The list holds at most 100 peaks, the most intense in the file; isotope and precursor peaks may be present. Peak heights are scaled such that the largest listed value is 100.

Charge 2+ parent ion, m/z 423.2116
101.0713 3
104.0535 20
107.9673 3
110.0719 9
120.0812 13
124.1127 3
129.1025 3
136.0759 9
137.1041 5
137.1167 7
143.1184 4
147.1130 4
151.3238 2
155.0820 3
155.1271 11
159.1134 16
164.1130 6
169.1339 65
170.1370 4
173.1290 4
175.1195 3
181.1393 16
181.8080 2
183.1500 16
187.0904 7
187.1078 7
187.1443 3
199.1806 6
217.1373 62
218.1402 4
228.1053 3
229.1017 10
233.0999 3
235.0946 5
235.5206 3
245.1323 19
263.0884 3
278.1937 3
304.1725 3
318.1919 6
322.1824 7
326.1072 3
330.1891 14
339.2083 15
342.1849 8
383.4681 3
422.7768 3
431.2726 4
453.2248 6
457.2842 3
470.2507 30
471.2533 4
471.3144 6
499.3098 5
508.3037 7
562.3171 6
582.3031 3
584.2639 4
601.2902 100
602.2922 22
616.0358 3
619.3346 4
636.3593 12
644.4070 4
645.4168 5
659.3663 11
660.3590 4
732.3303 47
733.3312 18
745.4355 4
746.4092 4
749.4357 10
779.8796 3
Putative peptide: IMMMGTR(+6) 99%
Mods: a heavy SILAC label on R7
Calculated mass: 844.4065 Da
Intensity explained: 51%
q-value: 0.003
Assignments: M immonium at 104.05 | y1-17 at 164.11 | y1 at 181.14 | a2 at 217.14 | a2 iso1 at 218.14 | int(MM-28) at 235.09 | b2 at 245.13 | int(MM) at 263.09 | y3-17 at 322.18 | y3 at 339.21 | y4-17 at 453.22 | y4 at 470.25 | y4 iso1 at 471.25 | y5-17 at 584.26 | y5 at 601.29 | y5 iso1 at 602.29 | y6 at 732.33 | y6 iso1 at 733.33

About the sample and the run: The sample was taken from Homo sapiens. Conditions of this sample: strain: SNU-1; material: cells; health: stomach cancer; fraction: fraction 7. The digestion used trypsin. Peptides were fragmented with HCD and the spectra were recorded on Q Exactive.